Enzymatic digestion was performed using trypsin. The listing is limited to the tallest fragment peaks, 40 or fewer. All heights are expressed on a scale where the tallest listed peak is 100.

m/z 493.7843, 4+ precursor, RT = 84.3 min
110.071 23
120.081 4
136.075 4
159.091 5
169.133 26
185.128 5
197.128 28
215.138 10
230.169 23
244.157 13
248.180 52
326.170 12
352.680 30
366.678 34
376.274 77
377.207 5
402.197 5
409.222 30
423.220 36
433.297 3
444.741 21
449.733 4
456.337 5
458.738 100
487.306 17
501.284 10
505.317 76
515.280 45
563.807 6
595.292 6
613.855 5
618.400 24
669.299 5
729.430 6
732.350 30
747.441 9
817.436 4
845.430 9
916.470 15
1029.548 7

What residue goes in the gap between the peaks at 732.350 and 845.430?
Here the gap is 113.080, a match for leucine or isoleucine (L/I) with its residue mass of 113.084.

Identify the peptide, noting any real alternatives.
[TMT6plex]-YSDHIALPVEIEK[TMT6plex]
Estimated probability: 99%

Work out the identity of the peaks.
376.274: y1; 505.317: y2; 618.400: y3; 747.441: y4; 595.292: b3; 732.350: b4; 366.678: b4(2+); 845.430: b5; 423.220: b5(2+); 916.470: b6; 458.738: b6(2+); 1029.548: b7; 515.280: b7(2+); 563.807: b8(2+); 487.306: y2-H2O; 244.157: y2-H2O(2+); 729.430: y4-H2O; 449.733: b6-H2O(2+); 817.436: a5; 169.133: internal-PV-CO; 185.128: internal-IA; 197.128: internal-PV; 326.170: internal-PVE; 110.071: H immonium; 136.075: Y immonium; 230.169: whole tag

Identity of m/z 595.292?
The peak at m/z 595.292 comes from b3, that is, the first 3 residues (YSD), charge 1+.

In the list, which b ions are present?
b3, b4, b5, b6, b7 and b8.

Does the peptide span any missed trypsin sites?
No missed sites.

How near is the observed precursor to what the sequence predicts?
Using the theoretical m/z of 493.7843, one obtains an error of -0.1 ppm.